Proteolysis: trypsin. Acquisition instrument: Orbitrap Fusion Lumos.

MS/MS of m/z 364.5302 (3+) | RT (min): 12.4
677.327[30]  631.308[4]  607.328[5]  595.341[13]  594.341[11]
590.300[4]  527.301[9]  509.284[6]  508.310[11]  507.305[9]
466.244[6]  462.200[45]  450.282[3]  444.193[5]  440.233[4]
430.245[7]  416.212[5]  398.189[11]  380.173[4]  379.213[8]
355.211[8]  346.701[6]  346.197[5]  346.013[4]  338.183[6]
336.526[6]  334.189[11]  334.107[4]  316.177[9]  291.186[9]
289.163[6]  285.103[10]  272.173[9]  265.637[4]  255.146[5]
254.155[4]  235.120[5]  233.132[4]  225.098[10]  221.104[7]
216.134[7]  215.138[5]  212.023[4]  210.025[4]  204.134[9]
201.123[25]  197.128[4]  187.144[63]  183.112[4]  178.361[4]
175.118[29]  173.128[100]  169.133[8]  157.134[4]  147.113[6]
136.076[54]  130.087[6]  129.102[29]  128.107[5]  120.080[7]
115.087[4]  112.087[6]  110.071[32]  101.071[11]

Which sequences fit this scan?
TVTISKPC(cm)GK
Reliability: almost certain

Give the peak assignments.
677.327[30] [y6]  631.308[4] [none]  607.328[5] [none]  595.341[13] [none]  594.341[11] [none]
590.300[4] [y5]  527.301[9] [none]  509.284[6] [none]  508.310[11] [none]  507.305[9] [none]
466.244[6] [none]  462.200[45] [y4]  450.282[3] [none]  444.193[5] [y4-H2O]  440.233[4] [none]
430.245[7] [none]  416.212[5] [none]  398.189[11] [none]  380.173[4] [none]  379.213[8] [none]
355.211[8] [b7-H2O++]  346.701[6] [none]  346.197[5] [none]  346.013[4] [none]  338.183[6] [none]
336.526[6] [none]  334.189[11] [none]  334.107[4] [none]  316.177[9] [none]  291.186[9] [none]
289.163[6] [none]  285.103[10] [none]  272.173[9] [none]  265.637[4] [none]  255.146[5] [none]
254.155[4] [none]  235.120[5] [none]  233.132[4] [none]  225.098[10] [none]  221.104[7] [none]
216.134[7] [none]  215.138[5] [none]  212.023[4] [none]  210.025[4] [none]  204.134[9] [y2]
201.123[25] [b2]  197.128[4] [none]  187.144[63] [none]  183.112[4] [b2-H2O]  178.361[4] [none]
175.118[29] [none]  173.128[100] [a2]  169.133[8] [none]  157.134[4] [none]  147.113[6] [y1]
136.076[54] [none]  130.087[6] [y1-NH3]  129.102[29] [y1-H2O]  128.107[5] [none]  120.080[7] [none]
115.087[4] [none]  112.087[6] [none]  110.071[32] [none]  101.071[11] [none]

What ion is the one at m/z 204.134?
Ion y2 is the peak at m/z 204.134: the last 2 residues (GK), charge 1+.

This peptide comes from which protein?
Pleiotrophin (PTN, P21246), residues 134 to 143.

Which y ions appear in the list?
y1, y2, y4, y5 and y6.